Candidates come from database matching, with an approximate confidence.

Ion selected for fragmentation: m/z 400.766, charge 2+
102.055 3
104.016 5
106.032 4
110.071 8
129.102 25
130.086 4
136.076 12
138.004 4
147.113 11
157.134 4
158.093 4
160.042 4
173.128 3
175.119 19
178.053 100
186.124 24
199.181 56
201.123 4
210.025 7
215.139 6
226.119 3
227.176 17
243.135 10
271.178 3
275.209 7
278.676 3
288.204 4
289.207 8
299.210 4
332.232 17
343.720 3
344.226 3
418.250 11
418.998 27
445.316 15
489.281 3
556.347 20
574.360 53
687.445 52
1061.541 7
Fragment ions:
147.113 → y1 +K
275.209 → y2 +K
332.232 → y3 +G
445.316 → y4 +I
574.360 → y5 +E
687.445 → y6 +L
344.226 → y6 2+
227.176 → b2 +IL
129.102 → y1-H2O
130.086 → y1-NH3
556.347 → y5-H2O
278.676 → y5-H2O 2+
199.181 → a2
186.124 → int GK
215.139 → int LE-CO
243.135 → int LE
299.210 → int IGK
102.055 → E immonium
Candidates:
* ILEIGKK [99%]
Calculated mass: 799.5167 Da
Share of listed intensity explained: 57%
Source protein: TATA-box binding protein associated factor 4 (Taf4, E9QAP7)
Location: 839-845
Protein's organism: Mus musculus
Measured neutral mass: 799.517 Da
Order taken from the database: none

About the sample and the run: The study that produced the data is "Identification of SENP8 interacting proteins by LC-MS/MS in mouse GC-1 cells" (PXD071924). The sample is from Mus musculus. The sample: strain: GC-1 spermatogonial cell line; material: cell lysate; genotype: Flag-SENP8 overexpression; extract: anti-Flag immunoprecipitation, in-gel digest. The peptides result from digestion with trypsin. The experiment used Orbitrap Fusion Lumos as its mass spectrometer. Note that fragments of known charge are reported as if singly charged.